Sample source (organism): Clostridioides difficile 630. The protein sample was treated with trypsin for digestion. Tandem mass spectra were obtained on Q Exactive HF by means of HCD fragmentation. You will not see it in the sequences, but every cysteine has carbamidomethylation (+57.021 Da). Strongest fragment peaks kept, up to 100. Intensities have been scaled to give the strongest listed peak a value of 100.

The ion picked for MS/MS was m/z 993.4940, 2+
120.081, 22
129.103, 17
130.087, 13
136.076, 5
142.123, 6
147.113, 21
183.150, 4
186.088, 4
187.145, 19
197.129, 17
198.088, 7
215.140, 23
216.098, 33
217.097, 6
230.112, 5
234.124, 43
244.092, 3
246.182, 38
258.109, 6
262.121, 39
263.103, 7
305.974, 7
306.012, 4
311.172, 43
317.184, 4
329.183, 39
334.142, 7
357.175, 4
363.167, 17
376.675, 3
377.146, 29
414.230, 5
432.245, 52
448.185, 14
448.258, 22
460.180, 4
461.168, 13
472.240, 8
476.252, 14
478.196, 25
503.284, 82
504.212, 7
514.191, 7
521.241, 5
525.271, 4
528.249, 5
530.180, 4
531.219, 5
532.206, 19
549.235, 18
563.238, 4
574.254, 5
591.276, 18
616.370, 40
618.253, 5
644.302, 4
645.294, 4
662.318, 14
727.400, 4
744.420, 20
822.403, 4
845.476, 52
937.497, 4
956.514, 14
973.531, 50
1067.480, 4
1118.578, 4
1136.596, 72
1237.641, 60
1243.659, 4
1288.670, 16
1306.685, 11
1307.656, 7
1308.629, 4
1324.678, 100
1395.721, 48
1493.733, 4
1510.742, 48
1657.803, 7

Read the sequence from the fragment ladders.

Taking the precursor at m/z 993.4940 with its charge of 2+, we get a neutral mass of 1984.973 Da.

In the y series, reading runs from the C-terminus and begins at water plus a proton (19.018):
y1 147.113: +128.095 = K
y2 246.182: +99.069 = V
y(n) 432.245: +186.063 = tentatively W, or A + D, or E + G, order unknown
y(n) 503.284: +71.039 = A
y(n) 616.370: +113.086 = L/I
y(n) 744.420: +128.050 = Q
y(n) 845.476: +101.056 = T
y(n) 973.531: +128.055 = Q
y(n) 1136.596: +163.065 = Y
y(n) 1237.641: +101.045 = T
y(n) 1324.678: +87.037 = S
y(n) 1395.721: +71.043 = A
y(n) 1510.742: +115.021 = D
y(n) 1657.803: +147.061 = F
Last y ion to MH+: 328.18 = residues not identified by this step

b ladder from the N-terminus, baseline proton = 1.007:
b2 215.140: +214.133 = tentatively L/I + T, order unknown
b3 329.183: +114.043 = N
b4 476.252: +147.069 = F
b5 591.276: +115.024 = D
b6 662.318: +71.042 = A

Result: {214.133}NFDASTYQTQLA{186.063}VK, incomplete where a mass is shown. Mass does not tell L from I, so L stands for either.

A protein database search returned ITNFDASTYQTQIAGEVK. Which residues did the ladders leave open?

214.133 = IT (calculated 214.132)
186.063 = GE (calculated 186.064)
Calculated mass 1984.974 Da; observed 1984.973 Da.

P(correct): 99%
Peaks accounted for: 120.081 is Imm-F, 129.103 is y(1)-H2O, 130.087 is y(1)-NH3, 136.076 is Imm-Y, 147.113 is y(1), 187.145 is a(2), 197.129 is b(2)-H2O, 198.088 is internal TN-H2O, 215.140 is b(2), 216.098 is internal TN, 230.112 is internal QT, 234.124 is internal NF-CO, 246.182 is y(2), 258.109 is internal AGE, 262.121 is internal NF, 263.103 is internal FD, 311.172 is b(3)-H2O, 329.183 is b(3), 334.142 is internal FDA, 363.167 is internal TNF, 377.146 is internal NFD, 432.245 is y(4), 448.185 is internal NFDA, 448.258 is a(4), 476.252 is b(4), 478.196 is internal TNFD, 503.284 is y(5), 574.254 is b(5)-NH3, 591.276 is b(5), 616.370 is y(6), 644.302 is b(6)-H2O, 645.294 is b(6)-NH3, 662.318 is b(6), 727.400 is y(7)-NH3, 744.420 is y(7), 845.476 is y(8), 956.514 is y(9)-NH3, 973.531 is y(9), 1118.578 is y(10)-H2O, 1136.596 is y(10), 1237.641 is y(11), 1307.656 is y(12)-NH3, 1324.678 is y(12), 1395.721 is y(13), 1510.742 is y(14), 1657.803 is y(15)